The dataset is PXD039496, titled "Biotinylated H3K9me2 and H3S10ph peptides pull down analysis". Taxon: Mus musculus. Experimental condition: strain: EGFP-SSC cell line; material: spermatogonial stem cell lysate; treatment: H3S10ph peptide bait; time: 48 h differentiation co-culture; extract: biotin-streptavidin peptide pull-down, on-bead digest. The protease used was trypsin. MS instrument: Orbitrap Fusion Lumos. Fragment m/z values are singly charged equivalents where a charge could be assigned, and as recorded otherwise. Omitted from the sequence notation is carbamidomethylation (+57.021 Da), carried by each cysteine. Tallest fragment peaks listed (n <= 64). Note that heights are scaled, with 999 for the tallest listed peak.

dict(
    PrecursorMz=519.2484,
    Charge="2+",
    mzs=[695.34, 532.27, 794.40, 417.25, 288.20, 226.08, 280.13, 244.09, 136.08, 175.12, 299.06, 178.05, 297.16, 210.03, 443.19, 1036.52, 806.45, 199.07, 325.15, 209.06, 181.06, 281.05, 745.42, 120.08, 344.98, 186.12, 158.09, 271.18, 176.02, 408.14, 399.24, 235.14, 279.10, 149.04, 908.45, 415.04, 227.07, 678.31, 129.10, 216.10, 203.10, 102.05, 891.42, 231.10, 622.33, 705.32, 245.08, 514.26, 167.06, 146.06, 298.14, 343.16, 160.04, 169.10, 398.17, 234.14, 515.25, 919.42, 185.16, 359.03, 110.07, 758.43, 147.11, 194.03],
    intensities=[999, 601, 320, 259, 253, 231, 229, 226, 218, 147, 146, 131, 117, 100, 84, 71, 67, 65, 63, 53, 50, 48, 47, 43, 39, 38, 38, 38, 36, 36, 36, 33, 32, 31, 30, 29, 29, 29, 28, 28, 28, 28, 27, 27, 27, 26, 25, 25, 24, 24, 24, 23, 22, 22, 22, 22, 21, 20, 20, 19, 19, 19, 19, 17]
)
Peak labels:
| m/z | ion |
|---|---|
| 175.12 | y1 +R |
| 288.20 | y2 +L |
| 417.25 | y3 +E |
| 532.27 | y4 +D |
| 695.34 | y5 +Y |
| 794.40 | y6 +V |
| 908.45 | y7 +N |
| 244.09 | b2 +EN |
| 343.16 | b3 +V |
| 158.09 | y1-NH3 |
| 271.18 | y2-NH3 |
| 399.24 | y3-H2O |
| 514.26 | y4-H2O |
| 515.25 | y4-NH3 |
| 678.31 | y5-NH3 |
| 891.42 | y7-NH3 |
| 226.08 | b2-H2O |
| 227.07 | b2-NH3 |
| 325.15 | b3-H2O |
| 102.05 | a1 |
| 216.10 | a2 |
| 245.08 | internal DE |
| 279.10 | internal YD |
| 408.14 | internal YDE |
| 136.08 | imm Y |
Possible sequences:
1) ENVYDELR, probability 99%
Modified residues: none
Mass error: -0.3 ppm
Bonds covered: 7 of 7
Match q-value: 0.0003
Protein match: SWI/SNF-related matrix-associated actin-dependent regulator of chromatin subfamily A member 5 (Smarca5, Q91ZW3)
Position in protein: 966-973
Organism: Mus musculus
Precursor neutral mass: 1036.482 Da
Order not shown by the fragments: none